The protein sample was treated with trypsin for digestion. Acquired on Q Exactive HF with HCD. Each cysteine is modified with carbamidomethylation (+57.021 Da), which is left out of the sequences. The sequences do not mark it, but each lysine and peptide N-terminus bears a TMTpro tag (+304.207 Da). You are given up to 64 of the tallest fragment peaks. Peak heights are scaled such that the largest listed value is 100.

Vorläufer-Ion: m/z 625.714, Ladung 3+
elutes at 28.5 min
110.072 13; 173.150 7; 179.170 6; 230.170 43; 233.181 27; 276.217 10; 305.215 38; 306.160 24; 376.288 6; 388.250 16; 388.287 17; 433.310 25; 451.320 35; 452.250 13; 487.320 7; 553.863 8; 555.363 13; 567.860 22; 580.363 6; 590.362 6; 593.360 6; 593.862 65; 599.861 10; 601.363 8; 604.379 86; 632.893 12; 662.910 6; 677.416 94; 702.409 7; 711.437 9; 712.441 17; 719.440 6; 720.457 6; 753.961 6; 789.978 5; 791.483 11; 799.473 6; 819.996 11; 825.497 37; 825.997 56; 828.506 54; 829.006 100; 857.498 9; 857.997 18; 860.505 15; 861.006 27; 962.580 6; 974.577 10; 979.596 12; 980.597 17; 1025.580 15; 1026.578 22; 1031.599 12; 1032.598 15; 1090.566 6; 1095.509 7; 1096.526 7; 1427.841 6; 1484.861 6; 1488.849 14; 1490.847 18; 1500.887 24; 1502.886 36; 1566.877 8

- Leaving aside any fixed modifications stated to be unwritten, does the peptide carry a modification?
  Yes, this peptide has oxidation on M1.

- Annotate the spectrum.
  {"y1 +K": 451.320, "y2 +E": 580.363, "y3 +P": 677.416, "y4(2+) +K": 555.363, "y6(2+) +NT": 662.910, "y7(2+) +V": 712.441, "b1 +M[Oxidation]": 452.250, "b5(2+)": 599.861, "y1-H2O": 433.310, "b2-CH4SO": 487.320, "b3-CH4SO": 601.363, "b4-CH4SO": 702.409, "precursor-CH4SO(3+)": 604.379, "cleaved tag": 305.215}

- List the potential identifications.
  M[Oxidation]VNTKPEK (99%)

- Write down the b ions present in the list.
  b1 and b5.

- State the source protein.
  Hsp90 co-chaperone Cdc37 (CDC37, Q16543), residues 128 to 135.